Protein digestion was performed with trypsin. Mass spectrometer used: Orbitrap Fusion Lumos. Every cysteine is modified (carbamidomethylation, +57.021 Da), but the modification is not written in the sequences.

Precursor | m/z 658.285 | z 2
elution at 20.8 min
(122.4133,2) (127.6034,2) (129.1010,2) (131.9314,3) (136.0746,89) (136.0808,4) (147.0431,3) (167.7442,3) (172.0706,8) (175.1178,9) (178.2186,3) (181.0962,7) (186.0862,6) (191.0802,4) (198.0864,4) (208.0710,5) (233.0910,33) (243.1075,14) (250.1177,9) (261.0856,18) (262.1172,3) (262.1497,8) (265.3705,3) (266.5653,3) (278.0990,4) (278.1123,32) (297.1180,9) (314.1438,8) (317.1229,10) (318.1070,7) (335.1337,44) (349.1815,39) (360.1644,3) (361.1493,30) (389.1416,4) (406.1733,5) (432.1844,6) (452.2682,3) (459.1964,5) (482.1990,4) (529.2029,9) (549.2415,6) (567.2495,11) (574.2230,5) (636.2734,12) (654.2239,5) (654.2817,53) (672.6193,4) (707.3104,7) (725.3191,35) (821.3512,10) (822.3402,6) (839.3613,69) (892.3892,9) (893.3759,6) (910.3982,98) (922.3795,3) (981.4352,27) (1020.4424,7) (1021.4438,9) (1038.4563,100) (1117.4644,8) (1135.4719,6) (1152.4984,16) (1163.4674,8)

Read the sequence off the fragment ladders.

Charge 2+ and m/z 658.285 put the neutral mass of the precursor at 1314.555 Da.

From the C-terminus, the y series, with water plus one proton (19.018) as its origin:
y1 175.1178: +156.1000 = R
y2 262.1497: +87.0319 = S
y3 349.1815: +87.0318 = S
y 567.2495: +218.0680 = maybe A + M(+15.99), or M + S; order not shown
y 654.2817: +87.0322 = S
y 725.3191: +71.0374 = A
y 839.3613: +114.0422 = N
y 910.3982: +71.0369 = A
y 981.4352: +71.0370 = A
y 1038.4563: +57.0211 = G
y 1152.4984: +114.0421 = N
Spacing between the final y ion and MH+: 163.06 = Y

Beginning at a proton (1.007), read the b ions from the N-terminus:
b2 278.1123: +277.1050 = maybe N + Y; order not shown
b3 335.1337: +57.0214 = G
b4 406.1733: +71.0396 = A

Putting the steps together: YNGAANAS[gap 218.0680]SSR. This is not a full sequence.

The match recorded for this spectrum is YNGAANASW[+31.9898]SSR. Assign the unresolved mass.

- W[+31.9898]: calculated 218.069, observed 218.0680
The peptide's calculated mass is 1314.559 Da.

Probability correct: 90%
Annotated peaks: 1038.4563 is y10, 910.3982 is y8, 136.0746 is Imm-Y, 839.3613 is y7, 654.2817 is y5, 335.1337 is b3, 349.1815 is y3, 725.3191 is y6, 278.1123 is b2, 981.4352 is y9, 261.0856 is b2-NH3, 1152.4984 is y11, 243.1075 is int NGA, 636.2734 is y5-H2O, 567.2495 is y4, 821.3512 is y7-H2O, 317.1229 is b3-H2O, 250.1177 is a2, 892.3892 is y8-H2O, 175.1178 is y1, 262.1497 is y2, 172.0706 is int NG, 314.1438 is int NGAA, 707.3104 is y6-H2O, 1020.4424 is y10-H2O, 318.1070 is b3-NH3, 893.3759 is y8-NH3, 1135.4719 is y11-NH3, 822.3402 is y7-NH3, 549.2415 is y4-H2O, 186.0862 is int AN, 406.1733 is b4, 459.1964 is b5-H2O, 574.2230 is b6-NH3, 389.1416 is b4-NH3